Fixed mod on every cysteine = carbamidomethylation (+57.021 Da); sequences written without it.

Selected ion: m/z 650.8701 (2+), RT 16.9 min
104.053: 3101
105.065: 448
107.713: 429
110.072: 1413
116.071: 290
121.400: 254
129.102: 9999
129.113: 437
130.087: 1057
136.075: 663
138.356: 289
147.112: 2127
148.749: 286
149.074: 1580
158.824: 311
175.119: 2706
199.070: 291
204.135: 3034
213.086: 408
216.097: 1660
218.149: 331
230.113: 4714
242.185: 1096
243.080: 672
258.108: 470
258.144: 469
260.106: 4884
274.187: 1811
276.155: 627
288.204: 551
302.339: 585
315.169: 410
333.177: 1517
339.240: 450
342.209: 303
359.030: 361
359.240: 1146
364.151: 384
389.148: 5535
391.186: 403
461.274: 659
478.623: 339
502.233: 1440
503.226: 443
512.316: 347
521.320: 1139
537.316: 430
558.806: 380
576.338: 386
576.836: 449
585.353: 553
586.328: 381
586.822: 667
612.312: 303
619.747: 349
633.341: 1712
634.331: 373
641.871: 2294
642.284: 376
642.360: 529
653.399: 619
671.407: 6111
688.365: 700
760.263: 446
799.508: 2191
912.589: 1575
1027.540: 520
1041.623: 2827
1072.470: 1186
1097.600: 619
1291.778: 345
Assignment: MQELKPIKEGK
Est. probability: 99%
Could also be: nothing close
Modified residues: none | Calculated mass: 1299.7221 Da | Intensity explained: 70% | Backbone bonds with an ion: 9 of 10 | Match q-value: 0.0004 | Precursor neutral mass: 1299.726 Da | Residues whose order the peaks leave open: P6-I7
Annotated peaks:
147.112 → y1
204.135 → y2
333.177 → y3
461.274 → y4
671.407 → y6
799.508 → y7
912.589 → y8
1041.623 → y9
521.320 → y9 2+
585.353 → y10 2+
260.106 → b2
389.148 → b3
502.233 → b4
1097.600 → b9
129.102 → y1-H2O
130.087 → y1-NH3
315.169 → y3-H2O
653.399 → y6-H2O
512.316 → y9-H2O 2+
576.338 → y10-H2O 2+
576.836 → y10-NH3 2+
243.080 → b2-NH3
612.312 → b5-H2O
641.871 → precursor-H2O 2+
642.360 → precursor-NH3 2+
230.113 → internal QE-CO
242.185 → internal LK
258.108 → internal QE
258.144 → internal KE
339.240 → internal LKP
104.053 → imm(M)

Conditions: The digest was prepared with trypsin.